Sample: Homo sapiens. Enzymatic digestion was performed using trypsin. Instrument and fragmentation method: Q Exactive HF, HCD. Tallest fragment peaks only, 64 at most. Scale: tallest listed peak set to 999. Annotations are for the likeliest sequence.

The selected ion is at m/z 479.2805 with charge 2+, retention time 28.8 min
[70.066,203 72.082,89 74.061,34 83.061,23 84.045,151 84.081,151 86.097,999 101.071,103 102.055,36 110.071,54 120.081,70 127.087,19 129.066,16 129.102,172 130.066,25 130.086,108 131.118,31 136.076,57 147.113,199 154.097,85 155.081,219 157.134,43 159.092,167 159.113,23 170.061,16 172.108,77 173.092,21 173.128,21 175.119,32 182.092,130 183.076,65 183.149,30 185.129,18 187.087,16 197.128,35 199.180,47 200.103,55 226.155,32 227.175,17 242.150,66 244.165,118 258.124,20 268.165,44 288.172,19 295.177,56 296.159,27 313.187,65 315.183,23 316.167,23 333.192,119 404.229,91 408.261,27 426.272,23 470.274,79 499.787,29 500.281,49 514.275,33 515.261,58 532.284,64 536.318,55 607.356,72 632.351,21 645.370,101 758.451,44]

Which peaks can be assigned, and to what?
y1 +K = 147.113, y2 +W = 333.192, y3 +A = 404.229, y4 +Q = 532.284, y5 +L = 645.370, y6 +I = 758.451, b2 +QA = 200.103, b3 +I = 313.187, b4 +L = 426.272, y1-H2O = 129.102, y1-NH3 = 130.086, y2-H2O = 315.183, y2-NH3 = 316.167, y4-H2O = 514.275, y4-NH3 = 515.261, b2-H2O = 182.092, b2-NH3 = 183.076, b3-H2O = 295.177, b3-NH3 = 296.159, b4-H2O = 408.261, b5-H2O = 536.318, b6-H2O = 607.356, a1 = 101.071, a2 = 172.108, prec-H2O 2+ = 470.274, internal AI-CO = 157.134, internal AI = 185.129, internal IL-CO = 199.180, internal IL = 227.175, internal LQ = 242.150, internal AW = 258.124, immonium Q-NH3 = 84.045, immonium K-NH3 = 84.081, immonium L/I = 86.097, immonium W = 159.092

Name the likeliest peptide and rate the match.
QAILQAWK
Confidence in the match: 99%
Not ruled out: n/a

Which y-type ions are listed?
y1, y2, y3, y4, y5 and y6.

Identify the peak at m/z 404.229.
m/z 404.229 corresponds to y3, i.e. the last 3 residues (AWK), charge 1+.

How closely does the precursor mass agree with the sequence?
By calculation the m/z is 479.2795, which means an error of +2.2 ppm.

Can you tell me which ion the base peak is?
m/z 86.097 is identified as immonium L/I, representing the immonium ion of leucine or isoleucine.